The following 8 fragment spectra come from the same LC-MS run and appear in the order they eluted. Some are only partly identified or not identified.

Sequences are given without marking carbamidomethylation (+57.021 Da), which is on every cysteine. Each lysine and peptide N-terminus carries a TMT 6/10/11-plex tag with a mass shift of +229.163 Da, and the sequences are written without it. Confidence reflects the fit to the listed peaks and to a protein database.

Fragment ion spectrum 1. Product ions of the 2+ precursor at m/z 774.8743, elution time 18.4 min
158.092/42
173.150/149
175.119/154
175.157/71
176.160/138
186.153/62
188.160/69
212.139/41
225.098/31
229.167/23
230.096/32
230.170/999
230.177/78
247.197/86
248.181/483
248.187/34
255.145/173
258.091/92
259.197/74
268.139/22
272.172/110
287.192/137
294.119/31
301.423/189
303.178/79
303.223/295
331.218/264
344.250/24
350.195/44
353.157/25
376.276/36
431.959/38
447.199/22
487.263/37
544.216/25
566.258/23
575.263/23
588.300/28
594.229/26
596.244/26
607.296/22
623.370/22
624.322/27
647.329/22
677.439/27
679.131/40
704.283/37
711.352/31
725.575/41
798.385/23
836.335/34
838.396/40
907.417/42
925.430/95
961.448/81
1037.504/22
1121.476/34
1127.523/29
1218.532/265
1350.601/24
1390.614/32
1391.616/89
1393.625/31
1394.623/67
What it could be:
- TPCYSSHSQPR (0.99)
Modified residues: only the fixed ones
Molecular formula: C62[13C]4H102N19[15N]O21S
Theoretical neutral mass: 1547.7354 Da
Bonds covered: 10 of 10
What each peak is:
m/z 175.119: y1
m/z 272.172: y2
m/z 487.263: y4
m/z 624.322: y5
m/z 711.352: y6
m/z 798.385: y7
m/z 961.448: y8
m/z 1121.476: y9
m/z 1218.532: y10
m/z 331.218: b1
m/z 588.300: b3
m/z 838.396: b5
m/z 925.430: b6
m/z 575.263: b8++
m/z 158.092: y1-NH3
m/z 255.145: y2-NH3
m/z 607.296: y5-NH3
m/z 907.417: b6-H2O
m/z 566.258: b8-H2O++
m/z 303.223: a1
m/z 353.157: internal HSQ
m/z 230.170: intact tag

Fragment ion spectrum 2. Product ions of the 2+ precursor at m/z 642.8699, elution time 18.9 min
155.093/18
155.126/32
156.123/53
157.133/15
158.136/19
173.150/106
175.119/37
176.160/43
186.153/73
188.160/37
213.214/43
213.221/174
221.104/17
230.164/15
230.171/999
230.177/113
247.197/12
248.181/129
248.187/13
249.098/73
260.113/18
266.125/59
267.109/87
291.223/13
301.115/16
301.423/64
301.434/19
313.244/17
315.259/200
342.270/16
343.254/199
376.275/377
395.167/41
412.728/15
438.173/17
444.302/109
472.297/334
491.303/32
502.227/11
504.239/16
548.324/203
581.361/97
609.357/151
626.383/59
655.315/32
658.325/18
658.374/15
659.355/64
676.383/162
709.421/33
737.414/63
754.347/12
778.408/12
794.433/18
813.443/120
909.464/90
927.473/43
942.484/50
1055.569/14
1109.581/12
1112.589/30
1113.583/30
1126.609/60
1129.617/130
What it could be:
- IEHQGDK (0.99)
Modified residues: only the fixed ones
Molecular formula: C50[13C]8H95N13[15N]2O17
Theoretical neutral mass: 1283.7239 Da
Bonds covered: 6 of 6
What each peak is:
m/z 376.275: y1
m/z 491.303: y2
m/z 548.324: y3
m/z 676.383: y4
m/z 813.443: y5
m/z 942.484: y6
m/z 343.254: b1
m/z 472.297: b2
m/z 609.357: b3
m/z 737.414: b4
m/z 794.433: b5
m/z 909.464: b6
m/z 658.374: y4-H2O
m/z 659.355: y4-NH3
m/z 315.259: a1
m/z 444.302: a2
m/z 581.361: a3
m/z 709.421: a4
m/z 249.098: internal EH-H2O
m/z 266.125: internal HQ
m/z 267.109: internal EH
m/z 301.115: internal QGD
m/z 395.167: internal EHQ
m/z 438.173: internal HQGD
m/z 230.171: intact tag

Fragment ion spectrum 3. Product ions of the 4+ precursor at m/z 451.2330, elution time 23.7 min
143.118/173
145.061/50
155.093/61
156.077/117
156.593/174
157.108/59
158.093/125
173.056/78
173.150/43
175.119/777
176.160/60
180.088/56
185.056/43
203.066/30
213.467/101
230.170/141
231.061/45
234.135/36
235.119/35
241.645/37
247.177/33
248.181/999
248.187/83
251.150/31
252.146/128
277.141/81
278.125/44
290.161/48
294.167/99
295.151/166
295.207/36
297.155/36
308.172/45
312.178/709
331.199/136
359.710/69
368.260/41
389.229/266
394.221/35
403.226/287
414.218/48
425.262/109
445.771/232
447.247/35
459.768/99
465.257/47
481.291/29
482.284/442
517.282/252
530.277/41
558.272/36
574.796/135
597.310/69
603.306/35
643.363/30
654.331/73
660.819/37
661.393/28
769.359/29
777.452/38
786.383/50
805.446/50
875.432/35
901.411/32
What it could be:
- AAGADGTDLFNEVHR (0.60)
What each peak is:
m/z 175.119: y1
m/z 312.178: y2
m/z 156.593: y2++
m/z 654.331: y5
m/z 157.108: y1-H2O
m/z 158.093: y1-NH3
m/z 294.167: y2-H2O
m/z 295.151: y2-NH3
m/z 394.221: y3-NH3
m/z 482.284: b4-H2O
m/z 597.310: b5-H2O
m/z 230.170: intact tag

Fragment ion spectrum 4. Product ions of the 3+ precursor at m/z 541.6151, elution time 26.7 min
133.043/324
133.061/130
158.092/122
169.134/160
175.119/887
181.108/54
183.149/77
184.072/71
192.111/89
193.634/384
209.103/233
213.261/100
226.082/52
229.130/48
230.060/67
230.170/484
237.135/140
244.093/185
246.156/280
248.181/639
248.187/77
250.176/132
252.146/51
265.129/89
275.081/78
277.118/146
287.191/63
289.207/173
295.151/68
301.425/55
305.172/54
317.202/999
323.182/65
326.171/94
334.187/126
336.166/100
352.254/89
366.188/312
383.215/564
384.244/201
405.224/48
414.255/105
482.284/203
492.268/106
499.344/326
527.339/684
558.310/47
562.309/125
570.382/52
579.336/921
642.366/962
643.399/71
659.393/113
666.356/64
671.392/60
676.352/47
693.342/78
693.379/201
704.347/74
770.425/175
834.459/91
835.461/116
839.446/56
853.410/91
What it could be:
- SPIDQCNPVHAR (0.99)
Modified residues: only the fixed ones
Molecular formula: C65[13C]4H112N21[15N]O21S
Theoretical neutral mass: 1621.8198 Da
Bonds covered: 11 of 11
What each peak is:
m/z 175.119: y1
m/z 246.156: y2
m/z 383.215: y3
m/z 192.111: y3++
m/z 482.284: y4
m/z 579.336: y5
m/z 693.379: y6
m/z 853.410: y7
m/z 317.202: b1
m/z 414.255: b2
m/z 527.339: b3
m/z 642.366: b4
m/z 770.425: b5
m/z 158.092: y1-NH3
m/z 229.130: y2-NH3
m/z 366.188: y3-NH3
m/z 562.309: y5-NH3
m/z 676.352: y6-NH3
m/z 289.207: a1
m/z 499.344: a3
m/z 181.108: internal HA-CO
m/z 209.103: internal HA
m/z 237.135: internal VH
m/z 244.093: internal DQ
m/z 275.081: internal CN
m/z 326.171: internal PID
m/z 334.187: internal PVH
m/z 405.224: internal PVHA
m/z 133.043: imm C(cam)
m/z 230.170: intact tag

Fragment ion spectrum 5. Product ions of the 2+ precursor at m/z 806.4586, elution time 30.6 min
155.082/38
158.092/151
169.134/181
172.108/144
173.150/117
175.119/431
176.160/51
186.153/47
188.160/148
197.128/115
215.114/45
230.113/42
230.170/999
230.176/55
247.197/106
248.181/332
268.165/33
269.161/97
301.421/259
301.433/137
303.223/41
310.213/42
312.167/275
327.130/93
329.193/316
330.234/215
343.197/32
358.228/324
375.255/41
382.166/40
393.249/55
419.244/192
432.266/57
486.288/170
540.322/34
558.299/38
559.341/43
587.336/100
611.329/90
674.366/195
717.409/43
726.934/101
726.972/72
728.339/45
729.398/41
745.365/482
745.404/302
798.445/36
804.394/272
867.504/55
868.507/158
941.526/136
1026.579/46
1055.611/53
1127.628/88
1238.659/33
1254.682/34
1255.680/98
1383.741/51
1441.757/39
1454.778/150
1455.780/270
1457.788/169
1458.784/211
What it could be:
- QQTSAPVLTQPGR (0.99)
Modified residues: only the fixed ones
Molecular formula: C66[13C]4H119N20[15N]O22
Theoretical neutral mass: 1610.8943 Da
Bonds covered: 9 of 12
What each peak is:
m/z 175.119: y1
m/z 329.193: y3
m/z 558.299: y5
m/z 867.504: y8
m/z 1254.682: y12
m/z 358.228: b1
m/z 486.288: b2
m/z 587.336: b3
m/z 674.366: b4
m/z 745.404: b5
m/z 941.526: b7
m/z 158.092: y1-NH3
m/z 215.114: y2-NH3
m/z 312.167: y3-NH3
m/z 330.234: a1
m/z 559.341: a3
m/z 717.409: a5
m/z 268.165: internal APV
m/z 310.213: internal PVL
m/z 343.197: internal LTQ
m/z 230.170: intact tag

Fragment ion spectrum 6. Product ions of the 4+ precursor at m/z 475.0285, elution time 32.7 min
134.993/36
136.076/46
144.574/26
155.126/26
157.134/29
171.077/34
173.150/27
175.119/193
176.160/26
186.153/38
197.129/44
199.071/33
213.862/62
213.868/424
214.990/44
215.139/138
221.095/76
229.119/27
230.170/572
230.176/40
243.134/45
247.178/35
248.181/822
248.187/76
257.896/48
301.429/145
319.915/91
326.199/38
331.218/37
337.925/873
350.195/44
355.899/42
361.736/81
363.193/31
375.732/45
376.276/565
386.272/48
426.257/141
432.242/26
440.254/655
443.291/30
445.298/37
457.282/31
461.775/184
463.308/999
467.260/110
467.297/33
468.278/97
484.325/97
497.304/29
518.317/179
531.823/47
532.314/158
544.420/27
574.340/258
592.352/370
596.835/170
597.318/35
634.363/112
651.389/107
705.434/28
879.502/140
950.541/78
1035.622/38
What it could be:
- RQHVEAIELESK (0.99)
Modified residues: only the fixed ones
Molecular formula: C77[13C]8H143N21[15N]2O25
Theoretical neutral mass: 1896.0835 Da
Bonds covered: 10 of 11
What each peak is:
m/z 376.276: y1
m/z 463.308: y2
m/z 592.352: y3
m/z 705.434: y4
m/z 386.272: b1
m/z 651.389: b3
m/z 326.199: b3++
m/z 375.732: b4++
m/z 879.502: b5
m/z 440.254: b5++
m/z 950.541: b6
m/z 532.314: b7++
m/z 596.835: b8++
m/z 445.298: y2-H2O
m/z 574.340: y3-H2O
m/z 497.304: b2-NH3
m/z 634.363: b3-NH3
m/z 467.260: b6-NH3++
m/z 215.139: internal IE-CO
m/z 229.119: internal VE
m/z 243.134: internal IE
m/z 230.170: intact tag

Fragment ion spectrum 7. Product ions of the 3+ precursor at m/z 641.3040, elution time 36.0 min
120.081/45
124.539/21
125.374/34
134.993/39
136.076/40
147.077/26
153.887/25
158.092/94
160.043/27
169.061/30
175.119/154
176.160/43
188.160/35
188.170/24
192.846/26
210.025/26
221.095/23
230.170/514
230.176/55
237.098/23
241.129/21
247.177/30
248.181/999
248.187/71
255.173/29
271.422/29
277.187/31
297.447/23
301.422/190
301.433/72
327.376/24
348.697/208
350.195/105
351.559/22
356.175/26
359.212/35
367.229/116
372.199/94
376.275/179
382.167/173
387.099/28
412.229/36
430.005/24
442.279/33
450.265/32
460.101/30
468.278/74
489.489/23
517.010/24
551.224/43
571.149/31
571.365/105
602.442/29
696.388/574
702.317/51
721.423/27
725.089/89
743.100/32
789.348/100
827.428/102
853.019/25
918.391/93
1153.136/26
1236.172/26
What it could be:
- HTLDMLESSQDNM[Oxidation]R (0.90)
Modified residues: oxidation on M13
Molecular formula: C74[13C]4H129N22[15N]O29S2
Theoretical neutral mass: 1920.8873 Da
Bonds covered: 6 of 13
What each peak is:
m/z 175.119: y1
m/z 551.224: y4
m/z 367.229: b1
m/z 468.278: b2
m/z 696.388: b4
m/z 348.697: b4++
m/z 827.428: b5
m/z 158.092: y1-NH3
m/z 372.199: y3-CH4SO
m/z 702.317: y6-CH4SO
m/z 789.348: y7-CH4SO
m/z 918.391: y8-CH4SO
m/z 450.265: b2-H2O
m/z 230.170: intact tag

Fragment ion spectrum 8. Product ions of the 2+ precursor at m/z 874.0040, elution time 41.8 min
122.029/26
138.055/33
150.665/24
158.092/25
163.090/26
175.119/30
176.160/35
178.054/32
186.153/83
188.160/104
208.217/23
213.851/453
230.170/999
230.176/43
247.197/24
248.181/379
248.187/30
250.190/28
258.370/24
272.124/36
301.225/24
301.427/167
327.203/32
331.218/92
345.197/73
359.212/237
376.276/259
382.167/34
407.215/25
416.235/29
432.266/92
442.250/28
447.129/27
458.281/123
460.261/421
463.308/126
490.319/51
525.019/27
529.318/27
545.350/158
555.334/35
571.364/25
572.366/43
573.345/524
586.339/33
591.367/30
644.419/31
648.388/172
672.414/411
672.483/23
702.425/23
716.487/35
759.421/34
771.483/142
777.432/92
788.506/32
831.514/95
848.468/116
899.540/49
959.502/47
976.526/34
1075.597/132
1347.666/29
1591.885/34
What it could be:
- ETIVVQAEGQSK (0.99)
Modified residues: only the fixed ones
Molecular formula: C70[13C]8H133N17[15N]2O25
Theoretical neutral mass: 1745.9929 Da
Bonds covered: 11 of 11
What each peak is:
m/z 376.276: y1
m/z 463.308: y2
m/z 591.367: y3
m/z 648.388: y4
m/z 777.432: y5
m/z 848.468: y6
m/z 976.526: y7
m/z 1075.597: y8
m/z 359.212: b1
m/z 460.261: b2
m/z 573.345: b3
m/z 672.414: b4
m/z 771.483: b5
m/z 899.540: b6
m/z 759.421: y5-H2O
m/z 959.502: y7-NH3
m/z 442.250: b2-H2O
m/z 555.334: b3-H2O
m/z 331.218: a1
m/z 432.266: a2
m/z 545.350: a3
m/z 644.419: a4
m/z 327.203: internal VVQ
m/z 230.170: intact tag

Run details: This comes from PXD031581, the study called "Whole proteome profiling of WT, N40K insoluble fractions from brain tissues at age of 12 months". Derived from Mus musculus. Sample conditions: run type: fraction series; material: hippocampus; time: 12 months of age; extract: RIPA-insoluble fraction (8 M urea, 2% SDS); tmt mix: wild type and N40K transgenic; fraction: 34. The digest was prepared with trypsin. Setup: Q Exactive HF, HCD.